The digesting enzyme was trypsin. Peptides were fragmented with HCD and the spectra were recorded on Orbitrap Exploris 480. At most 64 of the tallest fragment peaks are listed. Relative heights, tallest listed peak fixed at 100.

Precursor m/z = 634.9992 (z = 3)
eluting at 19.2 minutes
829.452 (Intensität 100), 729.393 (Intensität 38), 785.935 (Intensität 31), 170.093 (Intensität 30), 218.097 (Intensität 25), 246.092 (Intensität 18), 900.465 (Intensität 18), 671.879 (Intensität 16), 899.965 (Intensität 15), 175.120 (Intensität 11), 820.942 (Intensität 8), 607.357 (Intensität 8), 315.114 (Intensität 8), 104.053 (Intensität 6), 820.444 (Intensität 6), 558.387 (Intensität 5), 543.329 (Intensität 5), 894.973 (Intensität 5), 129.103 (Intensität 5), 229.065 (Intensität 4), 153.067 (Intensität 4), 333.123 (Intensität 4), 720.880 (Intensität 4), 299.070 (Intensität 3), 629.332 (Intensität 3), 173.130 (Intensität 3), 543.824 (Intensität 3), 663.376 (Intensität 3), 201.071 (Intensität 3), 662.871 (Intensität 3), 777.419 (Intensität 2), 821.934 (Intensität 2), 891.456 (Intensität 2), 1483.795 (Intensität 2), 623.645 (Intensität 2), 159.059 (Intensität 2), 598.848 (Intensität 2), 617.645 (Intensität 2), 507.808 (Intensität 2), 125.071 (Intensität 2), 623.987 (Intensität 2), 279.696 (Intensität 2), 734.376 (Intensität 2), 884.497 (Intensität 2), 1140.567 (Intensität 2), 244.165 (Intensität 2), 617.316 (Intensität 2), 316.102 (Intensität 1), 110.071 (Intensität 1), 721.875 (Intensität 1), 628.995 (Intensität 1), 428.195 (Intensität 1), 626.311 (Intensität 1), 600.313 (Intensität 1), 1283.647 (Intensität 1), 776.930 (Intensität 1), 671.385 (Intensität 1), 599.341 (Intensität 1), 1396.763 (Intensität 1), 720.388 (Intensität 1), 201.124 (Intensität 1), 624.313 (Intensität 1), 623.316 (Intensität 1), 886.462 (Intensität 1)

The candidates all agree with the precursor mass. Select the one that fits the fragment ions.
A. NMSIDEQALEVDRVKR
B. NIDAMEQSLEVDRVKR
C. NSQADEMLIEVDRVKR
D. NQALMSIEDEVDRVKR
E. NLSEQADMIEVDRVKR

Final answer: A, NMSIDEQALEVDRVKR. Ion types: b and y; matched: 13 for A, 5 for B, 5 for C, 4 for D and 5 for E.

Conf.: very strong
Labelled peaks: 104.053 (immonium M), 173.130 (int SI-CO), 175.120 (y_1), 201.124 (int SI), 218.097 (a_2), 229.065 (b_2-NH3), 246.092 (b_2), 279.696 (y_4^2), 315.114 (b_3-H2O), 333.123 (b_3), 428.195 (b_4-H2O), 507.808 (y_8^2), 543.329 (y_9^2), 558.387 (y_4), 598.848 (y_10-NH3^2), 607.357 (y_10^2), 628.995 (parent-H2O^3), 629.332 (parent-H2O^3 isotope), 662.871 (y_11-H2O^2), 663.376 (y_11-H2O^2 isotope), 671.879 (y_11^2), 720.388 (y_12-H2O^2), 720.880 (y_12-NH3^2), 729.393 (y_12^2), 776.930 (y_13-H2O^2), 777.419 (y_13-NH3^2), 785.935 (y_13^2), 820.444 (y_14-H2O^2), 820.942 (y_14-NH3^2), 829.452 (y_14^2), 884.497 (y_7-NH3), 886.462 (y_15-NH3^2), 894.973 (y_15^2)